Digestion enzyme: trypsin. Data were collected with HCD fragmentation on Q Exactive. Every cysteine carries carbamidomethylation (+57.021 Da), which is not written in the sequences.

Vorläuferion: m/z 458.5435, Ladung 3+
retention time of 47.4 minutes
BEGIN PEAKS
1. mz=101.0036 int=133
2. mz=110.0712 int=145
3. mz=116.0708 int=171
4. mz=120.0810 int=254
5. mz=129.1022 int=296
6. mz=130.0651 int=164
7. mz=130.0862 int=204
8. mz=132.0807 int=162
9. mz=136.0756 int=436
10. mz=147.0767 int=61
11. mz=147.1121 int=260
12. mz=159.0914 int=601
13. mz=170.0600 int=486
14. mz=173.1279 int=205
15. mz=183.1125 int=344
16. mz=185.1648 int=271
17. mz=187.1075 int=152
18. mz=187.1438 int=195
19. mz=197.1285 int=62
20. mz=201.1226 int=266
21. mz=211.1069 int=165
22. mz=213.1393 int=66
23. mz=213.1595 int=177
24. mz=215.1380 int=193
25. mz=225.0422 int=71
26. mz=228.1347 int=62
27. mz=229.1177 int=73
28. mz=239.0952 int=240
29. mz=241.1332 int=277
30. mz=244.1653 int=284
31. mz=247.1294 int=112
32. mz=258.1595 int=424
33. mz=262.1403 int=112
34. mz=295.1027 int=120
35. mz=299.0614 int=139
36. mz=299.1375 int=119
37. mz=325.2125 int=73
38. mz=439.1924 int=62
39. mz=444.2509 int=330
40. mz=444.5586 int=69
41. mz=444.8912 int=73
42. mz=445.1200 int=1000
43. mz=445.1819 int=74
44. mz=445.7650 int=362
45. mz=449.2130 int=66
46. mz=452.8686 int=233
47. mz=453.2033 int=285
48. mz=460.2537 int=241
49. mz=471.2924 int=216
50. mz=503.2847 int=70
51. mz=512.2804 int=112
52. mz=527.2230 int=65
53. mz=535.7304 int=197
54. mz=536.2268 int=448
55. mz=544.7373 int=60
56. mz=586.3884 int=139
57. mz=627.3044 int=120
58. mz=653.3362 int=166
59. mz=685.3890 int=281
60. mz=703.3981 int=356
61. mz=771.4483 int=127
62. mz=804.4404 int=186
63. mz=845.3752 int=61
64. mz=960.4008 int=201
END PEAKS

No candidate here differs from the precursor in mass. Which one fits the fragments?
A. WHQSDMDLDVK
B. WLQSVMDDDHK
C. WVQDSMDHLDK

C; WVQDSMDHLDK. How many b and y ions does each candidate match? 1 for A, 1 for B and 7 for C.

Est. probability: 0.99
Labelled peaks:
110.0712	Imm-H
129.1022	y1-H2O
130.0862	y1-NH3
147.1121	y1
159.0914	Imm-W
258.1595	a2
262.1403	y2
452.8686	parent-NH3 3+
453.2033	parent-NH3 3+ isotope
512.2804	y4
535.7304	y9-H2O 2+
536.2268	y9-NH3 2+
544.7373	y9 2+
627.3044	y5
845.3752	y7
960.4008	y8